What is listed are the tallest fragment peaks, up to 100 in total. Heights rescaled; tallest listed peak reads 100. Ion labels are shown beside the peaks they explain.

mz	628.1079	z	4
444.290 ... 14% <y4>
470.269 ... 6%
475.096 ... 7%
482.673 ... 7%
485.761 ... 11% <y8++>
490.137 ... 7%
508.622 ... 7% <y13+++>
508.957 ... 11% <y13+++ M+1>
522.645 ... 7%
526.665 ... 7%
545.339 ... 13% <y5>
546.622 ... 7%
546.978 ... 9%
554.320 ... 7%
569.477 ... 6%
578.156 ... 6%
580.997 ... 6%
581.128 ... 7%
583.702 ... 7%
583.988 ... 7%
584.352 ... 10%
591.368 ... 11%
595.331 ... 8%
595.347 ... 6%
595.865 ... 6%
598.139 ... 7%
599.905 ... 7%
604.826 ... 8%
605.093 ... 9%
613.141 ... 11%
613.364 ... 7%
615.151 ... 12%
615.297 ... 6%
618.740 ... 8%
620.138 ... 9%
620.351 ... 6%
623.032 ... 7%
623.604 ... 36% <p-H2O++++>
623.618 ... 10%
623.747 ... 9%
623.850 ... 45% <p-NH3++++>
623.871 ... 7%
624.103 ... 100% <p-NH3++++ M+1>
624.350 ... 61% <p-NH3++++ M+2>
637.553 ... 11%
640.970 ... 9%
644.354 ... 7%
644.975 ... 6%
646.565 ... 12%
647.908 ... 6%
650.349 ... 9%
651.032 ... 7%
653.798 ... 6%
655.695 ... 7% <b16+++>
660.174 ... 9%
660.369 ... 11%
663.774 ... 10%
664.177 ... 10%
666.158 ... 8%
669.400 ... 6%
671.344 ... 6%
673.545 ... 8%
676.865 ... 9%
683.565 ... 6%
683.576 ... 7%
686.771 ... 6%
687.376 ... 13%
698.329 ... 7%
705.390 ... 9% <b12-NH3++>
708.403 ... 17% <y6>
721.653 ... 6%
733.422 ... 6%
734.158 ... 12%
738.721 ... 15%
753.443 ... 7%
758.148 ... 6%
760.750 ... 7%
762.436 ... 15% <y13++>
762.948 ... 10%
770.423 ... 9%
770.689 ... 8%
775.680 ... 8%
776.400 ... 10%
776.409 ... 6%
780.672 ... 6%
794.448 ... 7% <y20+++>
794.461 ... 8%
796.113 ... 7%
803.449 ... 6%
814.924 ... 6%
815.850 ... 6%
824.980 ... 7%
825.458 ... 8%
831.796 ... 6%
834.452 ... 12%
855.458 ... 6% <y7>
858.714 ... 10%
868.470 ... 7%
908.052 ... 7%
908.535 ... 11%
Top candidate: QTMLRIKDPKKSLDFYTRVLG (confidence 90%)
Chemical formula: C113H189N31O31S
Theoretical neutral mass: 2508.3886 Da
Error: +5.5 ppm
Intensity explained: 35%
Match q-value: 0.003
Taxon: Mus musculus

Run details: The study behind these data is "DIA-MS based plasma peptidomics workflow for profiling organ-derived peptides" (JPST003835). This sample is of Mus musculus origin. Conditions of this sample: material: liver; extract: endogenous peptide extract. These are peptides measured without any protease digest. The instrument used was timsTOF HT.